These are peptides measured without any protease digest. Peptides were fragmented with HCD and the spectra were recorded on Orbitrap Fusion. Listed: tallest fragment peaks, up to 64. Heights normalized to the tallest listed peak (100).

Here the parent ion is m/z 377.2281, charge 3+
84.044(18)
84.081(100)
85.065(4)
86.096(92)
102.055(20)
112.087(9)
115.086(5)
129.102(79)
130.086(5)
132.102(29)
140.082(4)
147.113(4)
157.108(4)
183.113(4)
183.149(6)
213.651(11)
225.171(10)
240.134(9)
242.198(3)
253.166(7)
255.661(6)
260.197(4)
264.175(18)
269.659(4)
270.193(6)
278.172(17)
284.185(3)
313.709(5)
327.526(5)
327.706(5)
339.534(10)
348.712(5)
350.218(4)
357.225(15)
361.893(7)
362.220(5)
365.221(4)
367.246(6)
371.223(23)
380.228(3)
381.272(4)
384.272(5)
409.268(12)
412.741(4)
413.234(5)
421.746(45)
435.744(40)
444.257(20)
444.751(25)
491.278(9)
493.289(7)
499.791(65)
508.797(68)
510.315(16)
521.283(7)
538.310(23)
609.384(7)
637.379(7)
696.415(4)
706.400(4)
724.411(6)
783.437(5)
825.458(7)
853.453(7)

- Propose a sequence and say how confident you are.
  RLREVSEKL
Posterior probability: 0.99

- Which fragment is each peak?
  84.04: imm. E-H2O; 84.08: imm. K-NH3; 86.10: imm. L/I; 102.06: imm. E; 112.09: imm. R-NH3; 132.10: y1; 213.65: b3++; 242.20: a2; 253.17: b2-NH3; 260.20: y2; 269.66: b4-NH3++; 270.19: b2; 278.17: b4++; 327.71: b5++; 362.22: b6-H2O++; 371.22: b6++; 409.27: b3-NH3; 435.74: b7++; 491.28: b8-NH3++; 499.79: b8++; 538.31: b4-NH3; 637.38: b5-NH3; 724.41: b6-NH3; 853.45: b7-NH3

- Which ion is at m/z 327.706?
  The identity of the m/z 327.706 peak is b5++: the first 5 residues (RLREV), charge 2+.

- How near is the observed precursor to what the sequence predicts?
  m/z calculated: 377.2278. Resulting error: +0.9 ppm.